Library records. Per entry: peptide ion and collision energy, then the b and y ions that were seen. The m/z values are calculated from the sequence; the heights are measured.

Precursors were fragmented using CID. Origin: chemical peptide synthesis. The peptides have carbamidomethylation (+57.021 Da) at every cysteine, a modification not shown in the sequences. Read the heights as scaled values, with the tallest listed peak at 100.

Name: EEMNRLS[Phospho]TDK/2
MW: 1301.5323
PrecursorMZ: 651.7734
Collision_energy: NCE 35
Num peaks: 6
400.189 1 y6^2
522.731 2 y8^2
530.186 2 y4
587.252 2 y9^2
643.270 100 y5
773.361 3 b6

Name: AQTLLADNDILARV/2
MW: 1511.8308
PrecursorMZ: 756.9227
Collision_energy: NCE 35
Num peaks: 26
274.187 14 y2
301.151 7 b3
345.224 23 y3
414.235 10 b4
458.309 46 y4
527.319 27 b5
550.309 4 y10^2
571.393 12 y5
598.356 21 b6
606.851 1 y11^2
657.375 24 y12^2
686.420 17 y6
698.383 100 b13^2
713.383 20 b7
721.404 19 y13^2
800.462 14 y7
827.426 5 b8
915.489 32 y8
942.453 5 b9
986.527 70 y9
1055.537 15 b10
1099.611 37 y10
1168.621 18 b11
1212.695 11 y11
1239.658 13 b12
1313.742 12 y12

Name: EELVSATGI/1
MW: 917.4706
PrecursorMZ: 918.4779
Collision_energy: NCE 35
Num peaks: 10
372.177 6 b3
448.240 25 y5
471.245 13 b4
547.309 22 y6
558.277 9 b5
629.314 51 b6
660.393 16 y7
730.362 100 b7
787.383 59 b8
789.435 2 y8

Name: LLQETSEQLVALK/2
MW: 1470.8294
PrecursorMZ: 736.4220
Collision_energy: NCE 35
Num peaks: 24
227.175 2 b2
260.197 13 y2
331.234 69 y3
355.234 18 b3
430.302 34 y4
484.277 16 b4
494.787 3 y9^2
543.386 14 y5
585.324 19 b5
623.338 100 y11^2
671.445 22 y6
672.356 10 b6
679.880 12 y12^2
800.488 26 y7
801.399 11 b7
887.520 62 y8
929.457 9 b8
988.567 58 y9
1042.542 26 b9
1117.610 66 y10
1141.610 81 b10
1212.647 25 b11
1245.668 25 y11
1325.731 32 b12

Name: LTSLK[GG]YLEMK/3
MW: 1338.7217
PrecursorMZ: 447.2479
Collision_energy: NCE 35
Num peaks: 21
147.113 3 y1
215.139 21 b2
260.644 5 y4^2
278.153 20 y2
302.171 2 b3
329.200 19 b5^2
342.175 12 y5^2
407.196 31 y3
410.732 10 b6^2
415.255 7 b4
463.244 22 y6^2
467.274 8 b7^2
520.280 38 y4
531.795 6 b8^2
563.302 100 y8^2
597.315 4 b9^2
613.826 44 y9^2
657.393 8 b5
683.343 38 y5
820.456 4 b6
925.481 2 y6

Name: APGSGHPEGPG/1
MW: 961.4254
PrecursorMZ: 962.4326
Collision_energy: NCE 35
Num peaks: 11
456.209 24 y5
507.231 41 b6
593.268 3 y6
604.284 7 b7
650.289 5 y7
733.326 26 b8
737.321 11 y8
790.348 38 b9
794.343 100 y9
887.401 4 b10
891.396 11 y10

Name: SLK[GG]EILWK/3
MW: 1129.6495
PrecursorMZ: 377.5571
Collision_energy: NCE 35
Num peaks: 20
147.113 4 y1
201.123 28 b2
222.134 14 b3^2
223.642 8 y3^2
280.184 14 y4^2
286.656 18 b4^2
333.192 24 y2
343.198 37 b5^2
344.705 4 y5^2
399.740 8 b6^2
443.261 7 b3
446.276 100 y3
465.774 98 y6^2
492.779 2 b7^2
522.316 3 y7^2
559.360 20 y4
572.304 17 b4
685.388 6 b5
688.403 9 y5
798.472 1 b6

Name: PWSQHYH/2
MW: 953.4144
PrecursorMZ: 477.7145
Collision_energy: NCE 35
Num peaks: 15
156.077 19 y1
284.139 42 b2
292.632 2 y4^2
318.648 3 b5^2
319.140 19 y2
371.171 5 b3
400.180 28 b6^2
429.188 22 y6^2
456.199 21 y3
499.230 4 b4
584.258 4 y4
636.289 20 b5
671.290 100 y5
799.352 45 b6
857.369 14 y6

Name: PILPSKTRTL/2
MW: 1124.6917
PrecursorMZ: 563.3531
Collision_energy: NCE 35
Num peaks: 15
211.144 26 b2
324.228 22 b3
389.251 1 y3
401.743 13 y7^2
421.281 1 b4
447.282 4 b8^2
458.285 53 y8^2
490.298 6 y4
497.806 10 b9^2
514.827 4 y9^2
618.393 2 y5
636.408 1 b6
705.425 4 y6
802.478 100 y7
915.562 13 y8

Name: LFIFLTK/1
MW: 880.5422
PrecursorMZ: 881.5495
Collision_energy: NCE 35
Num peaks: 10
248.160 3 y2
261.160 28 b2
361.245 44 y3
374.244 76 b3
508.313 100 y4
521.312 99 b4
621.397 60 y5
634.396 55 b5
735.444 81 b6
768.465 18 y6

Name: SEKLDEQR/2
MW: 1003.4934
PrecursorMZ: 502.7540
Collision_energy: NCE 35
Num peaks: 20
175.119 15 y1
217.082 7 b2
229.634 3 b4^2
274.127 2 y4^2
287.148 2 b5^2
303.178 45 y2
330.669 1 y5^2
345.177 7 b3
351.669 2 b6^2
394.717 100 y6^2
415.698 5 b7^2
432.220 30 y3
458.261 41 b4
459.238 15 y7^2
547.247 60 y4
573.288 29 b5
660.331 84 y5
702.330 30 b6
788.426 22 y6
830.389 9 b7

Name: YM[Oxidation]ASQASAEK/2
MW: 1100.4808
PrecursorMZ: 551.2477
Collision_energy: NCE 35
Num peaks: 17
276.155 1 y2
311.106 33 b2
347.193 4 y3
382.143 15 b3
434.225 8 y4
469.175 3 b4
469.716 12 y9^2
505.262 8 y5
597.234 3 b5
633.320 6 y6
668.271 3 b6
720.352 22 y7
755.303 2 b7
791.389 100 y8
826.340 1 b8
938.425 4 y9
955.383 3 b9

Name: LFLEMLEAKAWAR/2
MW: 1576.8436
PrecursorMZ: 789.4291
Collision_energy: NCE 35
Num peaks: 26
246.156 3 y2
261.160 18 b2
374.244 16 b3
432.235 22 y3
472.769 3 y8^2
503.272 82 y4
538.289 10 y9^2
573.815 2 b10^2
602.811 23 y10^2
631.367 46 y5
634.327 17 b5
659.353 100 y11^2
666.855 1 b11^2
702.405 80 y6
732.887 34 y12^2
747.411 16 b6
831.447 98 y7
876.454 13 b7
944.531 74 y8
947.491 19 b8
1075.572 70 y9
1146.623 21 b10
1204.614 33 y10
1317.698 17 y11
1332.702 8 b11
1403.739 7 b12

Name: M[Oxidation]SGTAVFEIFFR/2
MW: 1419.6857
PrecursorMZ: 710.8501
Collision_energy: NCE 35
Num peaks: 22
235.075 7 b2
322.187 11 y2
393.144 9 b4
429.729 1 y6^2
464.181 9 b5
469.256 43 y3
479.263 3 y7^2
563.249 22 b6
565.306 8 y9^2
582.340 27 y4
593.816 5 y10^2
637.332 7 y11^2
839.360 8 b8
858.451 100 y6
952.444 21 b9
957.519 44 y7
1028.556 32 y8
1099.513 6 b10
1129.604 9 y9
1186.625 16 y10
1246.581 4 b11
1273.658 6 y11